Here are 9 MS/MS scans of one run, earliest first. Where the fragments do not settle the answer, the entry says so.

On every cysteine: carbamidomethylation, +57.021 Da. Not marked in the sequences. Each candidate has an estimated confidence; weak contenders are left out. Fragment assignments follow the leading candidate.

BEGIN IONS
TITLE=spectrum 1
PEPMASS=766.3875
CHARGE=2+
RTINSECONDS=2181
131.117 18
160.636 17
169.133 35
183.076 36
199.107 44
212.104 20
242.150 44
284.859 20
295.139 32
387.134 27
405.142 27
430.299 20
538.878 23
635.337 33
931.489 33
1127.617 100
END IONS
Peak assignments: b2-18 = 183.08, b4-18 = 387.13, b4 = 405.14, y4 = 430.30, y11 = 1127.62
Best match: EAGM(ox)PVIEGSDGLLK
How sure: 0.60
Measured neutral mass: 1530.760 Da

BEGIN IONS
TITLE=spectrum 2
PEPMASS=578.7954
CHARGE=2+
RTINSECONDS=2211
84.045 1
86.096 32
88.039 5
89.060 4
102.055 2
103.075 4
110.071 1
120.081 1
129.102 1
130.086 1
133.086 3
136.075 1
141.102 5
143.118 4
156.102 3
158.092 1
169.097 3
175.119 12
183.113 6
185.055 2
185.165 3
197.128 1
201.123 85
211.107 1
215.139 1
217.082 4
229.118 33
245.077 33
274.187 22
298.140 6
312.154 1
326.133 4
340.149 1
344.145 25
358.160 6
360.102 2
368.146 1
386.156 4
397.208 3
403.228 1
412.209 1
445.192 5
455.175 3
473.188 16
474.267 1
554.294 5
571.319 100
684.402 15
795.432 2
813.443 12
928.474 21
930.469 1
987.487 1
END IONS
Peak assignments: imm E-18 = 84.05, imm L/I = 86.10, a1 = 88.04, imm E = 102.06, internal PA-28 = 141.10, y1-17 = 158.09, internal PA = 169.10, y1 = 175.12, a2 = 201.12, b2-18 = 211.11, internal DE-28 = 217.08, b2 = 229.12, internal DE = 245.08, y2 = 274.19, internal PAE = 298.14, b3-18 = 326.13, internal LDE-18 = 340.15, b3 = 344.15, internal LDE = 358.16, internal PAEV = 397.21, y3 = 403.23, a4 = 445.19, b4-18 = 455.18, b4 = 473.19, y4 = 474.27, y5-17 = 554.29, y5 = 571.32, y6 = 684.40, y7-18 = 795.43, y7 = 813.44, y8 = 928.47
Best match: DLDEIPAEVR
How sure: 0.99
Error: -0.8 ppm
Explained intensity: 91%
Measured neutral mass: 1155.576 Da

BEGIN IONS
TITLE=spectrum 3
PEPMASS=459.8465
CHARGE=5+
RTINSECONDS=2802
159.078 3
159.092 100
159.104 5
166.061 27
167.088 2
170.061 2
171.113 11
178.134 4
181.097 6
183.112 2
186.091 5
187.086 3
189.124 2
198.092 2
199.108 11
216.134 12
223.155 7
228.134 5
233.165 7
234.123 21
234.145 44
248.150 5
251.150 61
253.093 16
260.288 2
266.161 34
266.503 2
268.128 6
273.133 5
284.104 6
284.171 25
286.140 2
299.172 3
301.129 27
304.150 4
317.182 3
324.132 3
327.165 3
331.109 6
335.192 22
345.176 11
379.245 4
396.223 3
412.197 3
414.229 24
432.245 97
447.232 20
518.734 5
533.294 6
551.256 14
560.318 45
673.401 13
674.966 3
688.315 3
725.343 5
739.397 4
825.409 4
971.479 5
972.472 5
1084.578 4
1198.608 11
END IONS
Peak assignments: internal TP-28 = 171.11, internal TP-18 = 181.10, internal TP = 199.11, y2-18 = 216.13, a2 = 223.16, internal IN = 228.13, y2 = 234.15, b2 = 251.15, internal HK = 266.16, internal PTS-18 = 268.13, internal NW-28 = 273.13, internal PTS = 286.14, internal NW = 301.13, y3-18 = 317.18, y3 = 335.19, b3 = 379.25, y4 = 432.25, y5 = 533.29
Best match: IHKPGYGVHNVFINWTPTSK
How sure: 0.90
Error: +0.0 ppm
Explained intensity: 45%
Measured neutral mass: 2294.196 Da
Probably co-isolated: HDALNHSFNMLLYHK, charge 4, m/z 460.73; its peaks: b2 = 253.09, y2 = 284.17, b3 = 324.13, y3 = 447.23, b5 = 551.26, y4 = 560.32, y5 = 673.40, b6 = 688.32

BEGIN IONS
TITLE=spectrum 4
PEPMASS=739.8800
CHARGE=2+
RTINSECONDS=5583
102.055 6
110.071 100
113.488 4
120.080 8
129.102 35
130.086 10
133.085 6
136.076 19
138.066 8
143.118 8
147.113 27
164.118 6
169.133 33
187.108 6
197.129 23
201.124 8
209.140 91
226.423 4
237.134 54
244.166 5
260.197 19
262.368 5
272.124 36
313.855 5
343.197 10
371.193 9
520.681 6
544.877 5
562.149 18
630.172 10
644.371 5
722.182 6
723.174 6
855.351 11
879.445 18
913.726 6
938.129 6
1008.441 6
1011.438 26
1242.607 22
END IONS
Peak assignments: imm E = 102.06, imm H = 110.07, imm F = 120.08, y1-18 = 129.10, y1-17 = 130.09, imm Y = 136.08, y1 = 147.11, internal VS = 187.11, a2 = 209.14, b2 = 237.13, y2 = 260.20, y7 = 879.45
Best match: HVSYIIFDEDLK
How sure: 0.90
Error: +0.1 ppm
Explained intensity: 57%
Measured neutral mass: 1477.745 Da

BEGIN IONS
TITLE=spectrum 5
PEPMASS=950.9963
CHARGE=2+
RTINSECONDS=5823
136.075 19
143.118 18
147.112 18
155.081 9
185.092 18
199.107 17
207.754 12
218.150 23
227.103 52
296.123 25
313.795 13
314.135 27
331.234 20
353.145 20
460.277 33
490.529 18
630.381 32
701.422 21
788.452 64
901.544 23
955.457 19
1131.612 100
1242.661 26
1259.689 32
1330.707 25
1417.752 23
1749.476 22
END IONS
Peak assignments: a2 = 143.12, y1 = 147.11, internal SP = 185.09, internal PE-28 = 199.11, y2 = 218.15, internal PE = 227.10, internal SPE-18 = 296.12, internal SPE = 314.14, y3 = 331.23, y4 = 460.28, y6 = 630.38, y7 = 701.42, y8 = 788.45, y9 = 901.54, y11 = 1131.61, y12-17 = 1242.66, y12 = 1259.69, y13 = 1330.71, y14 = 1417.75
Best match: LGSPESAQTELSAGIELAK
How sure: 0.99
Error: -0.5 ppm
Explained intensity: 82%
Measured neutral mass: 1899.978 Da

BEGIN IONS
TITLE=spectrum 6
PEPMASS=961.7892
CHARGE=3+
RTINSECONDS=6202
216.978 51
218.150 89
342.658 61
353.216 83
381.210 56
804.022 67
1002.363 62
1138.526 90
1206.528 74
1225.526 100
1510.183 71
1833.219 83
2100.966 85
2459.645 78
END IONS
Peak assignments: y2 = 218.15, a4 = 353.22, b4 = 381.21, y10 = 1138.53, y11 = 1225.53
Best match: (pyro)-QLGVFGERPIANTEYSGDYAQRDDAK
How sure: 0.60
Measured neutral mass: 2882.346 Da

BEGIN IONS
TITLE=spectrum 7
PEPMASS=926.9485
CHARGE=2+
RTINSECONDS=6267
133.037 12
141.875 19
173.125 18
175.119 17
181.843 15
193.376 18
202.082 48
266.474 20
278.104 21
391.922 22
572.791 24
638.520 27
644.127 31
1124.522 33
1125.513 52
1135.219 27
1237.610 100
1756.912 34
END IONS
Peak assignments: y1 = 175.12, b2 = 202.08, y9 = 1124.52, y10 = 1237.61
Best match: SNATEILDNEEVLSYR
How sure: 0.90
Error: -1.4 ppm
Explained intensity: 37%
Measured neutral mass: 1851.882 Da

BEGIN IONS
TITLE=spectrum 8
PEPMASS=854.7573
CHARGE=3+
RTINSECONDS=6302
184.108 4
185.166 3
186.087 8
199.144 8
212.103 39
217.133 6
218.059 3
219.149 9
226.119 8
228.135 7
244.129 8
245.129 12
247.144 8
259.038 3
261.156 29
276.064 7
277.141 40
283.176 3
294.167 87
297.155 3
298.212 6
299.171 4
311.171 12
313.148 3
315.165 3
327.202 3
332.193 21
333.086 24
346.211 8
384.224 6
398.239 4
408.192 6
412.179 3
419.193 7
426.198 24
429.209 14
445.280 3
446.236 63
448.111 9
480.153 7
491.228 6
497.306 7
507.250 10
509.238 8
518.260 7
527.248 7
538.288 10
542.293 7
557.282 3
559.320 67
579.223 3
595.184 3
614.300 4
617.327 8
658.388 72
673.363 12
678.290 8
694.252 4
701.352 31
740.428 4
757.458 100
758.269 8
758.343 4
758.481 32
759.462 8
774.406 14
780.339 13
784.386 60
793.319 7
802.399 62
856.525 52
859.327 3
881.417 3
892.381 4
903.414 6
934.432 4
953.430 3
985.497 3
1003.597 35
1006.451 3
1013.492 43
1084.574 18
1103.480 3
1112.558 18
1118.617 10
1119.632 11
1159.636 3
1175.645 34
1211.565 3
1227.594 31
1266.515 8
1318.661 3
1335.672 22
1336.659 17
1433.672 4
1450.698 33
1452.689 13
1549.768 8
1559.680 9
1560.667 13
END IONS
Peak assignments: internal PN-28 = 184.11, internal NA = 186.09, internal VV = 199.14, internal PN = 212.10, internal PF-28 = 217.13, internal CG = 218.06, internal FV-28 = 219.15, internal IN = 228.14, y2-17 = 244.13, internal PF = 245.13, internal FV = 247.14, y2 = 261.16, internal DC = 276.06, b2-17 = 277.14, b2 = 294.17, internal VVV = 298.21, internal INA = 299.17, internal PNV = 311.17, internal TPN = 313.15, y3-17 = 315.17, internal VIN = 327.20, y3 = 332.19, internal DCG = 333.09, internal FVV = 346.21, internal VINA = 398.24, internal PFY = 408.19, internal GDFV = 419.19, internal PNVD = 426.20, y4-17 = 429.21, internal FVVV = 445.28, y4 = 446.24, internal DCGD = 448.11, internal CGDF = 480.15, b8^2+ = 507.25, internal PFYT = 509.24, b4 = 538.29, y5-17 = 542.29, y5 = 559.32, b10^2+ = 614.30, y6 = 658.39, b5 = 701.35, y7-17 = 740.43, y7 = 757.46, a6 = 774.41, b13^2+ = 780.34, b6-18 = 784.39, b6 = 802.40, y8 = 856.53, b15^2+ = 903.41, a8 = 985.50, y9 = 1003.60, b8 = 1013.49, a9 = 1084.57, b9 = 1112.56, y10 = 1118.62, y11 = 1175.65, b10 = 1227.59, y12 = 1335.67, y13-17 = 1433.67, y13 = 1450.70, y14 = 1549.77, b13 = 1559.68
Best match: HRPFYTPNVDCGDFVVVINANK
How sure: 0.99
Error: +0.6 ppm
Explained intensity: 84%
Measured neutral mass: 2561.250 Da

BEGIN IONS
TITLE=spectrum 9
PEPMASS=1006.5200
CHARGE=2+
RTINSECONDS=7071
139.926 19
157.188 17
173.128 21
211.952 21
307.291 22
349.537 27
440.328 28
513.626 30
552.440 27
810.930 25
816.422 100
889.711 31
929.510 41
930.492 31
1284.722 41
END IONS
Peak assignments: y7 = 816.42, y8 = 929.51, y11 = 1284.72
Best match: YKGEYSELIIGEDNLIR
How sure: 0.60
Measured neutral mass: 2011.025 Da

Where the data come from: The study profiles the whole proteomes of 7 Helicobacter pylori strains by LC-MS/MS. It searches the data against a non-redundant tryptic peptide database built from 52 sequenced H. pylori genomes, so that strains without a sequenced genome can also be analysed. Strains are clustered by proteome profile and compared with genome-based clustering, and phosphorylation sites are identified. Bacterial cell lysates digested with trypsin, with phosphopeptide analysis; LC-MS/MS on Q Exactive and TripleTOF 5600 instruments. Sample details: organism: Helicobacter pylori. The protease here was trypsin.